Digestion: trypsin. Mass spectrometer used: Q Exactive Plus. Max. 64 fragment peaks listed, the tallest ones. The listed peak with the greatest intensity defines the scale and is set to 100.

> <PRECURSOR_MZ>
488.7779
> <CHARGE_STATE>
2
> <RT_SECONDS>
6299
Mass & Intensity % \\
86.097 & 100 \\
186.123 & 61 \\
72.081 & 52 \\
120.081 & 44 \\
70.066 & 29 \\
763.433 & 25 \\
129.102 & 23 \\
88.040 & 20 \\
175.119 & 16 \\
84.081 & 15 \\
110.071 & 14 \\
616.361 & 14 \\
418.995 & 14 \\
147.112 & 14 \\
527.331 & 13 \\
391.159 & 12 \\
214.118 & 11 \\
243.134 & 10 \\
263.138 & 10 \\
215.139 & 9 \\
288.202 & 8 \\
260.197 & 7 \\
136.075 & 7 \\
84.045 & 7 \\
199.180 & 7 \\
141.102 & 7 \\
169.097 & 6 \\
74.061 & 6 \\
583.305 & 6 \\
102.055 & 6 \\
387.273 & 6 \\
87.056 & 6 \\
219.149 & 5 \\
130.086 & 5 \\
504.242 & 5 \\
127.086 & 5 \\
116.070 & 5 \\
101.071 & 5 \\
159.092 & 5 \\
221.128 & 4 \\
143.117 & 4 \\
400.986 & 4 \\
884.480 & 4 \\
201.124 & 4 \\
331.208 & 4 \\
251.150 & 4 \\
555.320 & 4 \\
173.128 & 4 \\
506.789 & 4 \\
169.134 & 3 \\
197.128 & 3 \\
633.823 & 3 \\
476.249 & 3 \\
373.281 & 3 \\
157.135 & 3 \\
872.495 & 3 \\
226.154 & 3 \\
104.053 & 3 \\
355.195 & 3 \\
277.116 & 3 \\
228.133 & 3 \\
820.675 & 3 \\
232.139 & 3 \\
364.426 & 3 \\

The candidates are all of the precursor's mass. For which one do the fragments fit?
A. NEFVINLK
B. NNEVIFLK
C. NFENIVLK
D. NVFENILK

D, peptide NVFENILK. Count of matched b and y ions: 3 for A, 2 for B, 3 for C and 6 for D.

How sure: very likely
What each peak is: imm. L/I (86.10), a2 (186.12), imm. V (72.08), imm. F (120.08), y6 (763.43), y1-18 (129.10), imm. K-17 (84.08), y5 (616.36), y1 (147.11), internal-FEN (391.16), b2 (214.12), y2 (260.20), imm. E-18 (84.05), imm. E (102.06), a1 (87.06), y1-17 (130.09), internal-FENI (504.24), y3 (373.28), internal-FE (277.12), internal-NI (228.13)